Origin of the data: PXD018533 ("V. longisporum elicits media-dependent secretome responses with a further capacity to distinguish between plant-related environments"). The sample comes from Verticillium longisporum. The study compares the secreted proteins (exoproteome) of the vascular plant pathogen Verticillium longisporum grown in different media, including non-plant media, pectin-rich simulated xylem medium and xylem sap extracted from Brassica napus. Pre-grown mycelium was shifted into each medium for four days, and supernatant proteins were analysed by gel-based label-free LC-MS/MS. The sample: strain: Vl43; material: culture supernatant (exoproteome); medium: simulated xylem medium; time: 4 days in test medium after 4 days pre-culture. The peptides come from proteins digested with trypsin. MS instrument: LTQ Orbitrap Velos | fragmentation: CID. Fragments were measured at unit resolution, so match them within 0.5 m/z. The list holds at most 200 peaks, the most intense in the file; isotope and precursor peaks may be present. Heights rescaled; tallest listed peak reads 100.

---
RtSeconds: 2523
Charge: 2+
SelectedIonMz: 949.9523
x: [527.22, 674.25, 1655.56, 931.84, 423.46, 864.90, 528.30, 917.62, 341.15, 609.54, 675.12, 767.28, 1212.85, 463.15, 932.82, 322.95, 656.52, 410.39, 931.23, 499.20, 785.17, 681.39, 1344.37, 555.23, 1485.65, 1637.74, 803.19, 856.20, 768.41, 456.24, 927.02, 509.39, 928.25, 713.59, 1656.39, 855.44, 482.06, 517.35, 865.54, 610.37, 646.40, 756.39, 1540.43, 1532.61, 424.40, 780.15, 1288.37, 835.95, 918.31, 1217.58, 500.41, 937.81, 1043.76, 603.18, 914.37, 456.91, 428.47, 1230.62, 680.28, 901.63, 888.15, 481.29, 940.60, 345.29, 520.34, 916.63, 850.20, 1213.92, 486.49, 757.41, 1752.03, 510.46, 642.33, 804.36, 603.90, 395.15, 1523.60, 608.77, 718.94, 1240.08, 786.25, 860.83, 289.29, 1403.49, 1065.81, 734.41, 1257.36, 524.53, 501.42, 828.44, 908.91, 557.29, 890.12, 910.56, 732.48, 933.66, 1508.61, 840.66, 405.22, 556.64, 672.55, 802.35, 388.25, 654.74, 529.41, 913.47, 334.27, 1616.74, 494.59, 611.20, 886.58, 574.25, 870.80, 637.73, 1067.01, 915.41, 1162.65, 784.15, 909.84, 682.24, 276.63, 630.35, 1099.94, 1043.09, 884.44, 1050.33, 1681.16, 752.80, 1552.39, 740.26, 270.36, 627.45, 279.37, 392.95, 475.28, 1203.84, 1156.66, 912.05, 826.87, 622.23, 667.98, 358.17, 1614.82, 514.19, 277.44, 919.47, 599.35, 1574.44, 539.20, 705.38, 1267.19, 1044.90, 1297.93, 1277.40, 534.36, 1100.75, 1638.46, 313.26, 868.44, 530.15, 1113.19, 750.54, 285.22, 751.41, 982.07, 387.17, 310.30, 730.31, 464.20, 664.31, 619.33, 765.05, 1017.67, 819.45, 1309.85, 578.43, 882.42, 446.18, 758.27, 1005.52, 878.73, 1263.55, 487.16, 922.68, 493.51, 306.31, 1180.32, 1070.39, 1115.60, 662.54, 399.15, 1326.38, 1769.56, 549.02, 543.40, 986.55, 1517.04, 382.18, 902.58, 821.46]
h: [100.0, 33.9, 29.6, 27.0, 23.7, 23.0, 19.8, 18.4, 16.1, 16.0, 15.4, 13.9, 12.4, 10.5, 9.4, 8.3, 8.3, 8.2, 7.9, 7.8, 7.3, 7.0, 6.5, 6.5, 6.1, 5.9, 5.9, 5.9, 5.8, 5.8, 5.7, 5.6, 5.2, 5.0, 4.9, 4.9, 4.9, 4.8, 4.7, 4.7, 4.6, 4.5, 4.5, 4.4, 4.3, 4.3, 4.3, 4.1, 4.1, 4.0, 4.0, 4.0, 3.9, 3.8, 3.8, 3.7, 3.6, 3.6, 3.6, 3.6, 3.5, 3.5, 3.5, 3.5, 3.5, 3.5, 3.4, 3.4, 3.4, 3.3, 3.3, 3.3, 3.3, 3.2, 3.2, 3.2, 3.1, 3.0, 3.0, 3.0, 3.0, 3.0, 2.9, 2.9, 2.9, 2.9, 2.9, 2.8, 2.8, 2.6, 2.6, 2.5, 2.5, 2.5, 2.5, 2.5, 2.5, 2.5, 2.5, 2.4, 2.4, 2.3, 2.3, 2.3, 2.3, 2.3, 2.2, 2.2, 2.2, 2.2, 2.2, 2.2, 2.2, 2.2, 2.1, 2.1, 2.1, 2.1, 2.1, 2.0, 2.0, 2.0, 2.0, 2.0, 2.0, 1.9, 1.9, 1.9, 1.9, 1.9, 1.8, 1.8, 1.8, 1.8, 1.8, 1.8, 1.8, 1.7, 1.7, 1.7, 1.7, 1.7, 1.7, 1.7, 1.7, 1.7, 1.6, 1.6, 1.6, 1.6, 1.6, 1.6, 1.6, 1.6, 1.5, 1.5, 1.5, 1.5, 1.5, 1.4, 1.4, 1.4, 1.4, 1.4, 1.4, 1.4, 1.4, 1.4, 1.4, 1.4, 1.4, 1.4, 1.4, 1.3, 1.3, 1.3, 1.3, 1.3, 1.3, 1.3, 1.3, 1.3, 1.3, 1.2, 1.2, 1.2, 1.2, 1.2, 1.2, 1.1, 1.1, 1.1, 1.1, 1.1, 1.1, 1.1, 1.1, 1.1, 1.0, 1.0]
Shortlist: {"GLPVEDAC[Propionamide]TWNSPVDPK": "more likely than not"}
Neutral mass: 1897.890 Da
Explained peaks:
mz,ion
341.15,y3-H2O
555.23,y5
609.54,y10^2+
642.33,y6
756.39,y7
767.28,y13^2+
856.20,b8
864.90,y15^2+
1257.36,b11
1288.37,y11
1344.37,b12
1403.49,y12
1523.60,b14-NH3
1532.61,y13
1540.43,b14
1655.56,b15
1656.39,b15 iso1